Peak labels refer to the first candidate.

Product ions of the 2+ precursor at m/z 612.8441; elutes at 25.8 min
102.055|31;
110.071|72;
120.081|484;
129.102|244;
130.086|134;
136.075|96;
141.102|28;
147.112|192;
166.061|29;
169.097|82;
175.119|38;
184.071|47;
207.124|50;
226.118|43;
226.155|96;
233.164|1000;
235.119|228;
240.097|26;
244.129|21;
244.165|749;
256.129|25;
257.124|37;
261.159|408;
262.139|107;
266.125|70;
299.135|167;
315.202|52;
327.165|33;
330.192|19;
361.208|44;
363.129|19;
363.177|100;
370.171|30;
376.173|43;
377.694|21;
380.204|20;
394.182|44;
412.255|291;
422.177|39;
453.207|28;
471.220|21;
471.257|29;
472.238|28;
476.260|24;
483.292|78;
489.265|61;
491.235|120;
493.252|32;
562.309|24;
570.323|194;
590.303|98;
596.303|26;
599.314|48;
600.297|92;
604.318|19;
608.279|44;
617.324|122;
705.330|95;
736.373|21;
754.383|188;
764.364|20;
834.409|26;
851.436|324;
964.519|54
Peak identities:
immonium H	110.071
immonium F	120.081
y1-H2O	129.102
y1-NH3	130.086
y1	147.112
internal PH-CO	207.124
a2	233.164
internal PH	235.119
y2-H2O	244.129
internal QQ	257.124
b2	261.159
y2	262.139
internal HQ	266.125
y3	361.208
internal PHQ	363.177
y6++	377.694
internal HQQ	394.182
internal QQVD	471.220
y4-H2O	471.257
y4-NH3	472.238
internal LPHQ	476.260
y4	489.265
internal PHQQ	491.235
internal HQQV	493.252
internal PHQQV	590.303
y5-H2O	599.314
y5-NH3	600.297
y5	617.324
internal PHQQVD	705.330
y6-H2O	736.373
y6	754.383
y7-NH3	834.409
y7	851.436
y8	964.519
Possible identities:
* FILPHQQVDK (prob. 0.99)
Modifications: none | Elemental formula: C57H89N15O15 | Theoretical neutral mass: 1223.6663 Da | Precursor mass error: +6.0 ppm | Backbone bonds with an ion: 8 of 9

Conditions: The sample was sourced from Homo sapiens. Experimental condition: clinical group: histologically normal; time: adult; material: CD4+ T cells; extract: basic reversed-phase peptide fractionation; method: basic reversed-phase fractionation, LTQ Orbitrap Velos; fraction: 13. Peptides were fragmented with HCD.